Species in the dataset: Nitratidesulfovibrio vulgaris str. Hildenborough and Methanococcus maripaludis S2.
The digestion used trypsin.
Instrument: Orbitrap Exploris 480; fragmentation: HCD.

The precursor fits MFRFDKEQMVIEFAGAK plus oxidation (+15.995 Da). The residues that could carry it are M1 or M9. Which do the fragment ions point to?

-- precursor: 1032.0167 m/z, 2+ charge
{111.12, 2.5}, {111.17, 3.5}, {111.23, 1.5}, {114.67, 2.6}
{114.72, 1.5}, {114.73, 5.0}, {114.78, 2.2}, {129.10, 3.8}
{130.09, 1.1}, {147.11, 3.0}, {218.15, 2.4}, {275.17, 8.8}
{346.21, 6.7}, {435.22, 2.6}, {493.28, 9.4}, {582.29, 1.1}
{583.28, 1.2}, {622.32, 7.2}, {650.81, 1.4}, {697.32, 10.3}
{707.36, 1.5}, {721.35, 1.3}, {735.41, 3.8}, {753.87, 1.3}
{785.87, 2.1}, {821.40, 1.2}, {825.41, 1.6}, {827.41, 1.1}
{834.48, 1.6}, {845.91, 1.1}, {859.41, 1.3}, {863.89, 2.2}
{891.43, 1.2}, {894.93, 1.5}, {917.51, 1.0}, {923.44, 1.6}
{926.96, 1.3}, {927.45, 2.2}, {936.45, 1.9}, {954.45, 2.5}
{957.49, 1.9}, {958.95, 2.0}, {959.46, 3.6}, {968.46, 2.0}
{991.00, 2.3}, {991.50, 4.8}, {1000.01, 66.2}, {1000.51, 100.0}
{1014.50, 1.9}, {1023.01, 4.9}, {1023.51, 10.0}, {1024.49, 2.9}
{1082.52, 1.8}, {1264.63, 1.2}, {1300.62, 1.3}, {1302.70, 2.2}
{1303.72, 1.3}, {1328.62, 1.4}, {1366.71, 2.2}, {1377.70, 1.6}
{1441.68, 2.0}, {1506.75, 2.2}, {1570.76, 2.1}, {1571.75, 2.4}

It sits on M9: MFRFDKEQM[+15.9949]VIEFAGAK. The modification must be on M9, not on M1, to fit b(3) at 435.22, b(5) at 697.32 and b(7) at 954.45.

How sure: very high
Interpreted peaks: 129.10 y(1)-H2O, 130.09 y(1)-NH3, 147.11 y(1), 218.15 y(2), 275.17 y(3), 346.21 y(4), 435.22 b(3), 493.28 y(5), 582.29 b(4), 622.32 y(6), 697.32 b(5), 721.35 b(11)^2+, 735.41 y(7), 785.87 b(12)^2+, 825.41 b(6), 834.48 y(8), 859.41 b(13)^2+, 894.93 b(14)^2+, 917.51 y(9)-CH4SO, 923.44 b(15)^2+, 936.45 b(7)-H2O, 954.45 b(7), 957.49 y(16)-H2O^2+, 958.95 b(16)^2+, 959.46 b(16)^2+ 13C, 1000.01 prec-CH4SO^2+, 1000.51 prec-CH4SO^2+ 13C, 1023.01 prec-H2O^2+, 1023.51 prec-NH3^2+, 1082.52 b(8), 1264.63 b(10)-CH4SO, 1300.62 a(10), 1328.62 b(10), 1366.71 y(12), 1377.70 b(11)-CH4SO, 1441.68 b(11), 1506.75 b(12)-CH4SO, 1570.76 b(12), 1571.75 b(12) 13C